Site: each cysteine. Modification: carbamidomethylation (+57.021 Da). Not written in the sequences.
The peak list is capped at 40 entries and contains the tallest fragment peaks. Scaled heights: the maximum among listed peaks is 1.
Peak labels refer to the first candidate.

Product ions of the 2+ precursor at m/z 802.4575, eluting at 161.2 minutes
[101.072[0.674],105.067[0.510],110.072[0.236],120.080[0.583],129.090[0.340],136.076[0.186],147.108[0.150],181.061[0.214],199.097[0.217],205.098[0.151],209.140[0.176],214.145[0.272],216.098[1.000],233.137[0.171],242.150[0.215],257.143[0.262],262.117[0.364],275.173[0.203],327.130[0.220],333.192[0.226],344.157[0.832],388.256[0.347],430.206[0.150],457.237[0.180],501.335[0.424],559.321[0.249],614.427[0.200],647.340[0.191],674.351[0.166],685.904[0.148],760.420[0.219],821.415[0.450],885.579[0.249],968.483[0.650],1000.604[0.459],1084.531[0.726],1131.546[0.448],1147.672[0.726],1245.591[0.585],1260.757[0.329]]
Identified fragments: 275.173 = y2 +QK, 388.256 = y3 +L, 501.335 = y4 +L, 614.427 = y5 +L, 885.579 = y8 +SAL, 1000.604 = y9 +D, 1147.672 = y10 +F, 1260.757 = y11 +L, 216.098 = b2 +SQ, 344.157 = b3 +Q, 457.237 = b4 +L, 685.904 = y12-H2O 2+, 327.130 = b3-NH3, 242.150 = internal QL, 101.072 = imm Q, 120.080 = imm F
Peptide: SQQLFDSALLLLQK (0.99)
Formula: C73H122N18O22
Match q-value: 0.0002
Protein: BPI fold-containing family B member 2 (BPIFB2, Q8N4F0)
Location: 260-273
Protein's organism: Homo sapiens
Termini: one end was not made by the enzyme

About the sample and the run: The sample was taken from Homo sapiens. Conditions of this sample: material: saliva. Proteins were subjected to digestion with trypsin. What were the spectra measured on? Q Exactive.